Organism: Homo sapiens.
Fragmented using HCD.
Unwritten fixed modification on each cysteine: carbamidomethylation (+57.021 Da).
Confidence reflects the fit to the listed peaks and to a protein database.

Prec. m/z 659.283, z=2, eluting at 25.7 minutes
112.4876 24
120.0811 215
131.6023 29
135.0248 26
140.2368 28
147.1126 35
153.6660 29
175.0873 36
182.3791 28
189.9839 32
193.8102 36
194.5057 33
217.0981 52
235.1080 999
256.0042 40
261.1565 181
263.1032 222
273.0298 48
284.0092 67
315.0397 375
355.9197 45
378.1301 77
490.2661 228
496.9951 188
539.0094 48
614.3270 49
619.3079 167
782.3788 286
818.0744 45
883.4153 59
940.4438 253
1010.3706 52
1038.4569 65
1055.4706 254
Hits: {"DFDGTYETQGGK": "confident"}
Chemical formula: C56H80N14O23; Matched intensity: 70%; Source protein: Ephrin type-A receptor 1 (EPHA1, P21709); Species: Homo sapiens; Measured neutral mass: 1316.551 Da; Order not fixed by the main ion series: D1-F2, T8-Q9
Ion assignments:
m/z 120.0811: imm. F
m/z 147.1126: y1
m/z 235.1080: a2
m/z 261.1565: y3
m/z 263.1032: b2
m/z 378.1301: b3
m/z 490.2661: y5
m/z 619.3079: y6
m/z 782.3788: y7
m/z 883.4153: y8
m/z 940.4438: y9
m/z 1038.4569: y10-NH3
m/z 1055.4706: y10